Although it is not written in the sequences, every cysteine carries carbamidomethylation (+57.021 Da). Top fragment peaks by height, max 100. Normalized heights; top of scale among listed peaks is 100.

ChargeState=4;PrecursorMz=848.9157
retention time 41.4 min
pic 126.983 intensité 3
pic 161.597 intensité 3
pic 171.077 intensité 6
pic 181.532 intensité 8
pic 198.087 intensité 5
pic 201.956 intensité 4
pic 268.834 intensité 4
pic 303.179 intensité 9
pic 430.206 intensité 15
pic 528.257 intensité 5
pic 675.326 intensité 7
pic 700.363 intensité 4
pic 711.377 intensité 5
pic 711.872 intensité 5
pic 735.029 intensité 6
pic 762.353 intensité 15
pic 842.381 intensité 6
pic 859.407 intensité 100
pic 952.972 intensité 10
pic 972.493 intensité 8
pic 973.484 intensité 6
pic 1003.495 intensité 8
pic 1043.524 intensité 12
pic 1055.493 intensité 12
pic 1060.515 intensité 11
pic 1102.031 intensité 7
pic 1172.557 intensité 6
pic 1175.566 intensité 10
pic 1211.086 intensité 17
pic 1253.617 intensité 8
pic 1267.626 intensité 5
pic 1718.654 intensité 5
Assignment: VRQPEGCVEPLRPQSGNTNTEALPSGWEQR
Chance of being right: 90%
Could also be: none
Mods: only the fixed ones; Molecular formula: C142H226N46O49S; Error: +0.3 ppm; Share of listed intensity explained: 82%; Backbone bonds with an ion: 12 of 29; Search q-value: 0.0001; Source protein: NEDD4-like E3 ubiquitin-protein ligase WWP1 (Wwp1, Q8BZZ3); Measured neutral mass: 3391.634 Da; Stretches of unproven order: V1-E9, P10-R12, P13-N17, G26-E28, Q29-R30
Assigned peaks: y2 303.179, y7 2+ 430.206, b9 2+ 528.257, y5 675.326, b12 2+ 711.377, b12 2+ 13C 711.872, y6 762.353, y7-NH3 842.381, y7 859.407, b17 2+ 952.972, y8 972.493, b18 2+ 1003.495, y9 1043.524, b9 1055.493, b19 2+ 1060.515, b20-H2O 2+ 1102.031, y10 1172.557, b21 2+ 1175.566, b22 2+ 1211.086, b23 2+ 1267.626

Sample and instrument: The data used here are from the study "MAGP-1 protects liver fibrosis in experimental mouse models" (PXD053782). In terms of species, the sample is from Mus musculus. Digestion was done with trypsin. Run on LTQ Orbitrap Elite, fragmented with HCD.